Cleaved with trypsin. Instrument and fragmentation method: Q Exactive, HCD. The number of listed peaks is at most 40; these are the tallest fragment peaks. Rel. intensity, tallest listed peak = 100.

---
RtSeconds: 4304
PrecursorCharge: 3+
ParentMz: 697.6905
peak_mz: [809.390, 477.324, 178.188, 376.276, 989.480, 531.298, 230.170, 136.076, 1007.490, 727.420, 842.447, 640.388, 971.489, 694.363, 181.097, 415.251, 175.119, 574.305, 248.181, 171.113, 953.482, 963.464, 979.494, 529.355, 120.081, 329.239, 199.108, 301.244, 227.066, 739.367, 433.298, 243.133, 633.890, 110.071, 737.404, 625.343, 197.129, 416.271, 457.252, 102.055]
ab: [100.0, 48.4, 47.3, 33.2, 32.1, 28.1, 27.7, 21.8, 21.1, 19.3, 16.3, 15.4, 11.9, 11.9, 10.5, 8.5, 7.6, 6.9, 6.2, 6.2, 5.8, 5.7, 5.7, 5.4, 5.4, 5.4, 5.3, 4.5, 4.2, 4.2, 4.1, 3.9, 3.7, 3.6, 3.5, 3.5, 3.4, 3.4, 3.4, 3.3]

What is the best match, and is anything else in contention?
[+229.1629]-VSDYDPTIEDSYTK[+229.1629] - confident

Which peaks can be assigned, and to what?
809.39 b5
477.32 y2
376.28 y1
989.48 b7-18
531.30 b3
230.17 intact tag
136.08 imm(Y)
1007.49 b7
727.42 y4
842.45 y5
640.39 y3
971.49 y6
694.36 b4
181.10 int(PT-18)
171.11 int(PT-28)
953.48 y6-18
979.49 a7
329.24 b1
199.11 int(PT)
301.24 a1
243.13 int(IE)
416.27 b2
102.06 imm(E)

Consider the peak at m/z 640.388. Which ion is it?
Identity of m/z 640.388: y3 - the last 3 residues (YTK), charge 1+.

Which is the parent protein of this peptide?
Ras-related protein R-Ras (RRAS, P10301), residues 55 to 68.

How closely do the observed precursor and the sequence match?
The theoretical m/z is 697.6893, which gives an error of +1.7 ppm.